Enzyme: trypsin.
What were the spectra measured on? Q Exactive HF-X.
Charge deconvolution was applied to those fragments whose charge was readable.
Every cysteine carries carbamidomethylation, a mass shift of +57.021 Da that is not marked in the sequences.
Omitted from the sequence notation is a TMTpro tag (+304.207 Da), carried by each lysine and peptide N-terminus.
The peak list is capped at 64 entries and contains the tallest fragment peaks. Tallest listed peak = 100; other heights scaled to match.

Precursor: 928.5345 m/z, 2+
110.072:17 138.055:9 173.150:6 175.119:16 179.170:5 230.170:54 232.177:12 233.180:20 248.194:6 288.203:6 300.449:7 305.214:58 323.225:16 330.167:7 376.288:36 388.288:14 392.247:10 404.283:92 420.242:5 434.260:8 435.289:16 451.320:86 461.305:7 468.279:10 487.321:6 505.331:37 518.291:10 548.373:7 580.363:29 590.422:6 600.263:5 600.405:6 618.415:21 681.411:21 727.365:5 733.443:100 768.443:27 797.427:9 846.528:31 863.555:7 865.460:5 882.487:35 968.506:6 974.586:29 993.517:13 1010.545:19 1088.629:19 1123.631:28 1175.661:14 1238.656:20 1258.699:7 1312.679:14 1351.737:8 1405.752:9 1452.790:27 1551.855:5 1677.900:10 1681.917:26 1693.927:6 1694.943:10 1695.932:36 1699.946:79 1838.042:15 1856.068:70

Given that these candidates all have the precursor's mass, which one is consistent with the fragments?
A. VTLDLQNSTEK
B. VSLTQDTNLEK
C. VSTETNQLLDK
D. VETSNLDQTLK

Pick A, VTLDLQNSTEK. Matched ions (b and y): 19 for A, 5 for B, 4 for C and 4 for D.

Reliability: 0.99
Ion assignments: y1 = 451.320, y2 = 580.363, y3 = 681.411, y4 = 768.443, y5 = 882.487, y6 = 1010.545, y7 = 1123.631, y8 = 1238.656, y9 = 1351.737, y10 = 1452.790, b1 = 404.283, b2 = 505.331, b3 = 618.415, b4 = 733.443, b5 = 846.528, b6 = 974.586, b7 = 1088.629, b8 = 1175.661, b10 = 1405.752, y5-NH3 = 865.460, y6-NH3 = 993.517, b2-H2O = 487.321, b3-H2O = 600.405, b9-H2O = 1258.699, a1 = 376.288, a3 = 590.422, prec = 1856.068, int(TLD) = 330.167, intact tag = 305.214